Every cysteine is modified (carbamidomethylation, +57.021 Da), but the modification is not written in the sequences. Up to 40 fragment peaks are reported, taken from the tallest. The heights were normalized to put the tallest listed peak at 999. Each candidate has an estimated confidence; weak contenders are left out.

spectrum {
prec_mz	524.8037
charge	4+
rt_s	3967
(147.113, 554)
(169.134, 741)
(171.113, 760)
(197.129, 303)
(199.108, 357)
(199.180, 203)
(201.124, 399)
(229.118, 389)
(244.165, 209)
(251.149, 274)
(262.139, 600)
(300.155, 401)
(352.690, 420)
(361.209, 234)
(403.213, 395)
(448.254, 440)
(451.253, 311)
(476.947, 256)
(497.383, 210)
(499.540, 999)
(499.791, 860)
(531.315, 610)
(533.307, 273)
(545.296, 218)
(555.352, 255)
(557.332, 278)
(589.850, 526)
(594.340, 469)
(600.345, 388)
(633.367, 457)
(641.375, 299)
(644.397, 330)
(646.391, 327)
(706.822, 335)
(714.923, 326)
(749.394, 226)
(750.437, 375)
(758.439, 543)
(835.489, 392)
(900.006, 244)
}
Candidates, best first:
  TPVEAVAHILGIHNLGLVDK | 0.99
Modifications: none | Monoisotopic mass: 2095.1790 Da | Mass error: +3.2 ppm | Cleavages seen: 16 of 19 | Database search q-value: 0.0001 | From protein: Fatty acid synthase (PSYICH_LOCUS3221, A0A9P0G9W7) | Taxon: Psylliodes chrysocephalus | Order not shown by the fragments: A5-V6, G11-I12, G16-L17
Fragment matches:
147.113,y1
169.134,int PV-CO
171.113,a2
197.129,int PV
199.108,b2
201.124,int VE-CO
229.118,int VE
251.149,int HI
262.139,y2
300.155,int VEA
361.209,y3
403.213,b8++
448.254,y8++
476.947,y13+++
499.540,y19++++
499.791,y19++++ 13C
531.315,y5
533.307,y10++
557.332,y16+++
589.850,y11++
600.345,y17+++
633.367,y18+++
644.397,y6
646.391,y12++
714.923,y13++
750.437,y14++
758.439,y7
835.489,y16++
900.006,y17++

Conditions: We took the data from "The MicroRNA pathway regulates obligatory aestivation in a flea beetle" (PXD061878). Material from Psylliodes chrysocephalus was analysed. Enzyme: trypsin. The spectra come from Q Exactive, and fragmentation was by HCD.